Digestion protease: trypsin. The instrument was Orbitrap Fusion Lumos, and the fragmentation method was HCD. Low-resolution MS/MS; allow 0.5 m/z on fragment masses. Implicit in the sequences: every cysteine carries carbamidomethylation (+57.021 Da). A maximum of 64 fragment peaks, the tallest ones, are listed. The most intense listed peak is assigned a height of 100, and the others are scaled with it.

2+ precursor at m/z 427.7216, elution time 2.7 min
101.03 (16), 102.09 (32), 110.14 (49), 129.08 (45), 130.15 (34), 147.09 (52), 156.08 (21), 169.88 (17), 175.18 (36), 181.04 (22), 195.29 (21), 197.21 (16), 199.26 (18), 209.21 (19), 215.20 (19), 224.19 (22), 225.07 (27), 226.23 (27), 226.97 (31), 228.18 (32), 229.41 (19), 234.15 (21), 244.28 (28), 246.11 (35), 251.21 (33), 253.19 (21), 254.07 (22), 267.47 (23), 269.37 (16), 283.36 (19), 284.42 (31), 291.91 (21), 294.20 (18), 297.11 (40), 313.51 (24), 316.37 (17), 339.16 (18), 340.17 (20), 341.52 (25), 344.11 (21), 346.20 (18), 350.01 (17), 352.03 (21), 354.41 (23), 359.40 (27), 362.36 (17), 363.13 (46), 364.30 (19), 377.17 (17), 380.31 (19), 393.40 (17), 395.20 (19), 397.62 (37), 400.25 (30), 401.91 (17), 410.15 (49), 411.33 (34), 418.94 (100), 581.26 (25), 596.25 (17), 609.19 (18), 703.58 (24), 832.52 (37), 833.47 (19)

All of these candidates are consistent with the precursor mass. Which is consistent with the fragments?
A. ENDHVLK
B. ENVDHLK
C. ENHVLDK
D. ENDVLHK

D fits best.

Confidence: 95%
Fragment ions:
* 102.09 = a1
* 110.14 = imm(H)
* 147.09 = y1
* 226.23 = b2-H2O
* 244.28 = b2
* 284.42 = y2
* 359.40 = b3
* 397.62 = y3
* 418.94 = parent-H2O^2+